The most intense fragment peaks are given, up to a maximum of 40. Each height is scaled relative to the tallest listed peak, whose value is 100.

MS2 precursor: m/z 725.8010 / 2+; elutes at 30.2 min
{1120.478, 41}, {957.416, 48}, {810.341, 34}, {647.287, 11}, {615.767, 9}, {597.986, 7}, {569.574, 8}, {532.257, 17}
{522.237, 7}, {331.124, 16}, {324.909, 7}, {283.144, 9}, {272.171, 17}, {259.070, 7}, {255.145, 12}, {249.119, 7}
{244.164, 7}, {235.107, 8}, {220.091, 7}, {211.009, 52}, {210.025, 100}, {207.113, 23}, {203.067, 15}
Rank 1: SDQYFYDEMPR (near certain)
Modifications: none
Formula: C64H87N15O22S
Monoisotopic mass: 1449.5871 Da
Precursor mass error: +0.3 ppm
Matched intensity: 47%
Residues the ladder does not order: S1-D2, E8-M9, P10-R11
Matched peaks: 203.067 [b2], 255.145 [y2-NH3], 272.171 [y2], 331.124 [b3], 532.257 [y4], 615.767 [y9-H2O++], 647.287 [y5], 810.341 [y6], 957.416 [y7], 1120.478 [y8]

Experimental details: BioID proximity labelling in gametocytes, streptavidin enrichment of biotinylated proteins, then LC-MS/MS proteomics. Sample details: organism: Plasmodium falciparum. Proteins were cut into peptides with trypsin. Frag. method: HCD.